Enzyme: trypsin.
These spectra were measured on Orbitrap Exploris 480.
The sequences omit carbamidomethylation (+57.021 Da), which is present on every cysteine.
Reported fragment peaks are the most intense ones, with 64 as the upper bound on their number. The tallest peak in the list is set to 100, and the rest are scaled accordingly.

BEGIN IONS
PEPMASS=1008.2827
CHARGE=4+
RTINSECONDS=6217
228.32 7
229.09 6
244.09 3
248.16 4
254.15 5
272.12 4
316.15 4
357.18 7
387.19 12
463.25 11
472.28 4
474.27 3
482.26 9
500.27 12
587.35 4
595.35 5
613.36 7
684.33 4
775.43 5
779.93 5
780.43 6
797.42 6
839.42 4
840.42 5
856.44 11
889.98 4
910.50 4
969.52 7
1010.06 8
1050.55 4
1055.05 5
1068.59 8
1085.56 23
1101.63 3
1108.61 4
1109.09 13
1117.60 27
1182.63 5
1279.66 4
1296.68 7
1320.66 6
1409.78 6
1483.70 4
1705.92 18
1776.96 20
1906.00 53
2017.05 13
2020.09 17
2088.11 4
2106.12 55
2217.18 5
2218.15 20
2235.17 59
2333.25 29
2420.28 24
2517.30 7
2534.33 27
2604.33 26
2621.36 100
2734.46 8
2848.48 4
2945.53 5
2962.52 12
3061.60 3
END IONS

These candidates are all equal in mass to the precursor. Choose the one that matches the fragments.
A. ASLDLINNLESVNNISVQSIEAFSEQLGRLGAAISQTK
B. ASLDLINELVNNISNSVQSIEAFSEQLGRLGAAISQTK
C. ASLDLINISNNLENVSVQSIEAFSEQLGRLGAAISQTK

ASLDLINELVNNISNSVQSIEAFSEQLGRLGAAISQTK, listed as B. How many b and y ions match? 16 for A, 28 for B and 16 for C.

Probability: 0.99
Assignments:
m/z 229.09: internal NN
m/z 244.09: internal NE
m/z 248.16: y2
m/z 254.15: b3-H2O
m/z 316.15: internal SLD
m/z 357.18: internal INE
m/z 387.19: b4
m/z 463.25: y4
m/z 482.26: b5-H2O
m/z 500.27: b5
m/z 595.35: b6-H2O
m/z 613.36: b6
m/z 775.43: y8
m/z 779.93: y15(2+)
m/z 839.42: b8-NH3
m/z 856.44: b8
m/z 969.52: b9
m/z 1010.06: y19(2+)
m/z 1068.59: b10
m/z 1101.63: y11
m/z 1109.09: y21-NH3(2+)
m/z 1117.60: y21(2+)
m/z 1182.63: b11
m/z 1279.66: b12-NH3
m/z 1296.68: b12
m/z 1409.78: b13
m/z 1705.92: y16
m/z 1776.96: y17
m/z 1906.00: y18
m/z 2088.11: y20-H2O
m/z 2106.12: y20
m/z 2217.18: y21-NH3
m/z 2333.25: y22
m/z 2420.28: y23
m/z 2517.30: y24-NH3
m/z 2534.33: y24
m/z 2604.33: y25-NH3
m/z 2621.36: y25
m/z 2734.46: y26
m/z 2848.48: y27
m/z 2945.53: y28-NH3
m/z 2962.52: y28
m/z 3061.60: y29